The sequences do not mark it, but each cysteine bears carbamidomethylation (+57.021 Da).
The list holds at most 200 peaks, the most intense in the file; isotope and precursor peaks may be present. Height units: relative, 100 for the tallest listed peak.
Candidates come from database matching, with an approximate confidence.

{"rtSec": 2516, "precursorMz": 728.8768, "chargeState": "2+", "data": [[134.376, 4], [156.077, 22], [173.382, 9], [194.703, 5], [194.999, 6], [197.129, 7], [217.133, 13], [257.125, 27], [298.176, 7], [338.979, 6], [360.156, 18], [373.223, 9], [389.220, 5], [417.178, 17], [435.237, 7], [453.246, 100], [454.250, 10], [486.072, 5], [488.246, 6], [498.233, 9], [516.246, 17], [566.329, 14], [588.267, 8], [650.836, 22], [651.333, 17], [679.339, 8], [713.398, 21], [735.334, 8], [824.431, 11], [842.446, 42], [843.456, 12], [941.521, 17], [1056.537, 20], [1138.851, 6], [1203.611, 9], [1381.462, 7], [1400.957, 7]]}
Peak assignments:
y4	453.246
y7	842.446
y2	257.125
y11++	650.836
y1	156.077
y6	713.398
y9	1056.537
int PFD	360.156
y11++ isotope	651.333
b5	516.246
y8	941.521
int GPFD	417.178
y5	566.329
y7 isotope	843.456
y7-H2O	824.431
y4 isotope	454.250
y10	1203.611
b5-H2O	498.233
int PFDVE	588.267
y12++	679.339
int PFDVEF	735.334
y4-H2O	435.237
int PVT	298.176
int PV	197.129
Best match: VGPFDVEFIPVTH
Confidence: 0.99
Molecular formula: C70H101N15O19; Theoretical neutral mass: 1455.7398 Da; Share of listed intensity explained: 84%; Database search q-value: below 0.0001; From protein: Ribonuclease J 1 (rnjA, A0A0D8FVU2); Organism: Ferrimicrobium acidiphilum; Measured neutral mass: 1455.739 Da

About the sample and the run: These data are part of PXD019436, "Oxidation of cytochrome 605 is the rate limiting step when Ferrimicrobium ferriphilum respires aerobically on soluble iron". Species of origin: Ferrimicrobium acidiphilum DSM 19497. Recorded for this sample: strain: DSM 19497; material: cells. enzyme=trypsin. Instrument: Orbitrap Fusion; fragmentation: HCD.